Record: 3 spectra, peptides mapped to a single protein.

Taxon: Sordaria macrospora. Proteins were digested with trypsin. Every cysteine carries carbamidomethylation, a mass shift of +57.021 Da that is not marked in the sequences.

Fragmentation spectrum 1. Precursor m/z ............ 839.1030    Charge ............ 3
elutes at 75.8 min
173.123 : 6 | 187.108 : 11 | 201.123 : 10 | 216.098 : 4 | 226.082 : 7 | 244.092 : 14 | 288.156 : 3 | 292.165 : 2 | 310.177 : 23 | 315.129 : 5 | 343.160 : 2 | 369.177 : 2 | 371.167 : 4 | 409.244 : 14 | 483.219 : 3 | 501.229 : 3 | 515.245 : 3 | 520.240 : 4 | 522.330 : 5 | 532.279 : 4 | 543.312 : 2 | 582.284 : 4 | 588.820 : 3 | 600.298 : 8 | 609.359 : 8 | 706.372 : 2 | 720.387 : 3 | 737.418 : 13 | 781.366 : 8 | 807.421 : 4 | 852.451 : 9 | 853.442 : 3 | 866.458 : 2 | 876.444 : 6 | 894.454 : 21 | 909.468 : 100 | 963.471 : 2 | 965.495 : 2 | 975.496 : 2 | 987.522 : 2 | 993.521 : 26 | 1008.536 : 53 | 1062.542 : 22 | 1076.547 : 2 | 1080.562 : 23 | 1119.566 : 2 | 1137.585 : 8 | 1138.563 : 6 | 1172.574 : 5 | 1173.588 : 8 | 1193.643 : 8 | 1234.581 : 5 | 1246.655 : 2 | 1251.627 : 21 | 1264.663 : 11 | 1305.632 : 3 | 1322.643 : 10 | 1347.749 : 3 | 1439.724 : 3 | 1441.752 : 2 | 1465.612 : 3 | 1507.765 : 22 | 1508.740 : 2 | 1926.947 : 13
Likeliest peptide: SVTSYKDIVSLANEVGDQSLVYK (prob. 0.99)
Interpreted peaks:
  909.47 y8
  1008.54 y9
  993.52 b9
  310.18 y2
  1080.56 b10
  1507.77 b14
  1062.54 b10-H2O
  894.45 b8
  1251.63 y11
  244.09 int. NE
  409.24 y3
  737.42 y6
  187.11 b2
  1264.66 b12
  201.12 int. VT
  1322.64 y12
  852.45 y7
  781.37 b7
  1137.59 y10
  609.36 y5
  1193.64 b11
  226.08 int. NE-H2O
  876.44 b8-H2O
  315.13 int. ANE
  1234.58 y11-NH3
  522.33 y4
  216.10 int. QS
  520.24 b5-H2O
  720.39 y6-NH3
  288.16 b3
  588.82 b11-NH3^2
  1305.63 y12-NH3
  1246.66 b12-H2O
  343.16 int. NEV
  292.17 y2-H2O
  1119.57 y10-H2O
  866.46 a8

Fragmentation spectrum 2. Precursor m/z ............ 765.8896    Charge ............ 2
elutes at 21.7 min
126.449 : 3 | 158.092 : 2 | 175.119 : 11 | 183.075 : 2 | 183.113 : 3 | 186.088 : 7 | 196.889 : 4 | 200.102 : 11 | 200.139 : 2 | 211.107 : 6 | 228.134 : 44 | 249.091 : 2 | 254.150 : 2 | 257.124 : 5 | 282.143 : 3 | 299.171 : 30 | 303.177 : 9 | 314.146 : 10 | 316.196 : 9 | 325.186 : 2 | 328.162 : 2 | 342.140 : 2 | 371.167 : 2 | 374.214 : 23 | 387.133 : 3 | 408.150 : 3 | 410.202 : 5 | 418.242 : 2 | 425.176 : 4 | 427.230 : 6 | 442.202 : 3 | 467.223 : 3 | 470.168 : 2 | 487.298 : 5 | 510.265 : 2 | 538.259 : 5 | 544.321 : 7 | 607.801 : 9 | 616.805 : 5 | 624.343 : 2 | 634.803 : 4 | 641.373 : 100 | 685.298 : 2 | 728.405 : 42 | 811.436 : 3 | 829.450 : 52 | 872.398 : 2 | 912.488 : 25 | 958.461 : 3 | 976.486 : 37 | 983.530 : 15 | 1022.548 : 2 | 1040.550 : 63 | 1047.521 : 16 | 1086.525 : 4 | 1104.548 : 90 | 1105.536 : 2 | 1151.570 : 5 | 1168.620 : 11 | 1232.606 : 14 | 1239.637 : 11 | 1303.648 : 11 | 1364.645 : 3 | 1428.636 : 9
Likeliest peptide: INAQGAM[Oxidation]TSPGLAQR (prob. 0.99)
Interpreted peaks:
  641.37 y6
  1104.55 y11
  1040.55 y11-CH4SO
  829.45 y8
  228.13 b2
  728.41 y7
  976.49 y9
  299.17 b3
  912.49 y9-CH4SO
  374.21 y3
  1047.52 y10
  983.53 y10-CH4SO
  1232.61 y12
  1239.64 y13-CH4SO
  175.12 y1
  200.10 int. AQ
  1303.65 y13
  314.15 int. NAQ
  303.18 y2
  607.80 y12-H2O^2
  186.09 int. NA
  544.32 y5
  211.11 b2-NH3
  427.23 b4
  538.26 b6-NH3
  616.81 y12^2
  410.20 b4-NH3
  257.12 int. AQG
  487.30 y4
  811.44 y8-H2O
  467.22 b5-NH3
  282.14 b3-NH3
  328.16 int. AQGA
  158.09 y1-NH3
  371.17 int. NAQG
  685.30 b7-NH3
  200.14 a2
  872.40 b9-H2O
  624.34 y6-NH3
  249.09 int. M[Oxidation]T

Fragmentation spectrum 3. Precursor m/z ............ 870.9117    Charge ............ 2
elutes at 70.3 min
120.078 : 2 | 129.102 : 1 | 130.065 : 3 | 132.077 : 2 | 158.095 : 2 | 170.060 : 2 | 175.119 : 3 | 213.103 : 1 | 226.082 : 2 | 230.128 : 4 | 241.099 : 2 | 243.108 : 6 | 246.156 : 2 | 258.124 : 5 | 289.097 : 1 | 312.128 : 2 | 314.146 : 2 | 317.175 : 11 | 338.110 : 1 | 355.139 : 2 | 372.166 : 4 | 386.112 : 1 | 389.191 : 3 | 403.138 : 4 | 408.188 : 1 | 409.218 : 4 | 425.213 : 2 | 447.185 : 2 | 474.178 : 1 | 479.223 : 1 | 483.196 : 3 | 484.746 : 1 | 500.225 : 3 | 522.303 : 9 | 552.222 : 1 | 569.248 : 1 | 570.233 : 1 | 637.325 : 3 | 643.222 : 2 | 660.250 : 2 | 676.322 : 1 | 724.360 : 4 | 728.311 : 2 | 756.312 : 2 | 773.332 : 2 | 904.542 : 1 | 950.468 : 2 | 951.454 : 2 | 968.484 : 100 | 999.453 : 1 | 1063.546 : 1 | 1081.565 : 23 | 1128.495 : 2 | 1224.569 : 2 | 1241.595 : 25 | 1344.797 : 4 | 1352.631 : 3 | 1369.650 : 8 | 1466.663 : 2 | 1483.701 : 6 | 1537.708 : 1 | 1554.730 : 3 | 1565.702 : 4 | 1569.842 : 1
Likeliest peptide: WANQCLPFSDIYAR (prob. 0.99)
Interpreted peaks:
  968.48 y8
  1241.60 y10
  1081.57 y9
  522.30 y4
  1369.65 y11
  1483.70 y12
  243.11 int. NQ
  258.12 b2
  403.14 int. NQC
  724.36 y6
  372.17 b3
  230.13 a2
  409.22 y3
  500.23 b4
  1352.63 y11-NH3
  175.12 y1
  1554.73 y13
  637.33 y5
  483.20 b4-NH3
  756.31 b6-NH3
  120.08 F immonium
  773.33 b6
  951.45 y8-NH3
  314.15 int. ANQ
  447.19 int. PFSD
  355.14 b3-NH3
  246.16 y2
  950.47 y8-H2O
  1466.66 y12-NH3
  158.10 y1-NH3
  660.25 b5
  1224.57 y10-NH3
  643.22 b5-NH3
  484.75 y8^2
  1537.71 y13-NH3
  1063.55 y9-H2O
  999.45 b8-H2O
  676.32 y11-H2O^2
  289.10 int. QC
  474.18 int. ANQC

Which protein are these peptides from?
ECM29 protein (SMACR_01454, A0A8S8ZUE5).